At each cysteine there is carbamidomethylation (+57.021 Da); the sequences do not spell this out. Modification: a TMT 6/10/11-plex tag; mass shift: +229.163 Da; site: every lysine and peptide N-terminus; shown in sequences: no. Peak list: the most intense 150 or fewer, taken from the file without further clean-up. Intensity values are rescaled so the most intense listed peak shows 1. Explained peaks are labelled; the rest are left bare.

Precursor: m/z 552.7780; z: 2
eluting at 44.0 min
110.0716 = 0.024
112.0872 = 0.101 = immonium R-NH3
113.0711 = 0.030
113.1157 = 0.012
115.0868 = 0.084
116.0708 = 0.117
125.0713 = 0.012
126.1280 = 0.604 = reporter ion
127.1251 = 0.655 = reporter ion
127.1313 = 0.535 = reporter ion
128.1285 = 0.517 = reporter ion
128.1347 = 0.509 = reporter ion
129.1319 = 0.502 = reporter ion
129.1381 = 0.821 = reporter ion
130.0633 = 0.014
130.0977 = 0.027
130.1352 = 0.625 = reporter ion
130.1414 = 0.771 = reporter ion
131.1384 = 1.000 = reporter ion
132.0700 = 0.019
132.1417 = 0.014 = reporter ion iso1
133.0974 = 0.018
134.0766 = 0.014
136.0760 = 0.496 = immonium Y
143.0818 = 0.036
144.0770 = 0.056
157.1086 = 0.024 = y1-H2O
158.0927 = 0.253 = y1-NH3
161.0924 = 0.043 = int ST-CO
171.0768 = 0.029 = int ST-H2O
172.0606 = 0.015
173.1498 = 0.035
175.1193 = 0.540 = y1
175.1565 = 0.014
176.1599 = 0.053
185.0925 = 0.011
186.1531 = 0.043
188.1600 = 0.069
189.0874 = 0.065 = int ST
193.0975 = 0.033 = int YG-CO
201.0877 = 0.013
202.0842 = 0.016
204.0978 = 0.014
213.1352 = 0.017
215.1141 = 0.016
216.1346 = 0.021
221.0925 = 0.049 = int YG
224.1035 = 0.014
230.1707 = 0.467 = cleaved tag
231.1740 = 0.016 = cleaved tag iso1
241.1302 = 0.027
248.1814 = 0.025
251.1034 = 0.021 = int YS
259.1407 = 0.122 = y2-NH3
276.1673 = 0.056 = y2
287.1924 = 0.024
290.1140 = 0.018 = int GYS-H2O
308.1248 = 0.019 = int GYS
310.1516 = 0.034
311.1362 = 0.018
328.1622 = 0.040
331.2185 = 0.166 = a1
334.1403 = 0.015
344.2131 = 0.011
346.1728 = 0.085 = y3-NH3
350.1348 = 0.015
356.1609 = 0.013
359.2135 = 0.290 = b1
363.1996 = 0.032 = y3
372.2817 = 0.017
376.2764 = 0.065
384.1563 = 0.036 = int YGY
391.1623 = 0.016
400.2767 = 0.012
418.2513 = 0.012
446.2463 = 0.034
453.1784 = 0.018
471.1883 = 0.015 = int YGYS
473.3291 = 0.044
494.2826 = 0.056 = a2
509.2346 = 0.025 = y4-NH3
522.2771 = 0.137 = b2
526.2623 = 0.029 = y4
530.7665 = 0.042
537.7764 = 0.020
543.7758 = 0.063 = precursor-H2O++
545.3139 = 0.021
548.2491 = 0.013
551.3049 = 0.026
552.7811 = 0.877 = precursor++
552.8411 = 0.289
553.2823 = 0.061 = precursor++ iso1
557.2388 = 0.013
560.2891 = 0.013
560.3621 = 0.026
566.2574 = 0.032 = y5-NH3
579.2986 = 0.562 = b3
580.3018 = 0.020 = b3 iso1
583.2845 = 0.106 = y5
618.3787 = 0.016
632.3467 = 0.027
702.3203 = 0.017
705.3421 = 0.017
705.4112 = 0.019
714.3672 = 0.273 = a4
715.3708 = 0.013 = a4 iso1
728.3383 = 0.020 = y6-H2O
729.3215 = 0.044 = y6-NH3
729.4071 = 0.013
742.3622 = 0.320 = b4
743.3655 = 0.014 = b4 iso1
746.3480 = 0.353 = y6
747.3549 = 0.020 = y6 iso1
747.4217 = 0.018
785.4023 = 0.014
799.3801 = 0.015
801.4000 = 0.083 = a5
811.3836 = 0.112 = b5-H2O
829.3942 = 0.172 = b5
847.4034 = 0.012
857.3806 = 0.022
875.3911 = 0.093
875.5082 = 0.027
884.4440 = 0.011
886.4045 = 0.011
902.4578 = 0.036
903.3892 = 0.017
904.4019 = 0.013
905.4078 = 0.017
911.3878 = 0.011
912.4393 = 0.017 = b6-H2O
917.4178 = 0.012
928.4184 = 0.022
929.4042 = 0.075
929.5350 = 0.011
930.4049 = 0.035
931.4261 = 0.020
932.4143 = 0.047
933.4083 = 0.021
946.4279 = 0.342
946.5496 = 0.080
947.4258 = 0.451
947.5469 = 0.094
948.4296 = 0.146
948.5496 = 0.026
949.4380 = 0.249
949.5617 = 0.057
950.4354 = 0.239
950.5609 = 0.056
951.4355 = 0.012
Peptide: EYGYSTR
How sure: 99%
Modifications: only the fixed ones | Molecular formula: C46[13C]4H74N11[15N]O16 | Theoretical neutral mass: 1103.5450 Da | Precursor error: -3.2 ppm | Explained intensity: 76% | Backbone bonds with an ion: 6 of 6 | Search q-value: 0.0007 | Peptide ends: one end was not made by the enzyme

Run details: The sample originates from Saccharomyces cerevisiae. Sample conditions: strain: BY4743 (diploid); material: isolated nuclei. Enzyme: trypsin. The measurements were made on Q Exactive.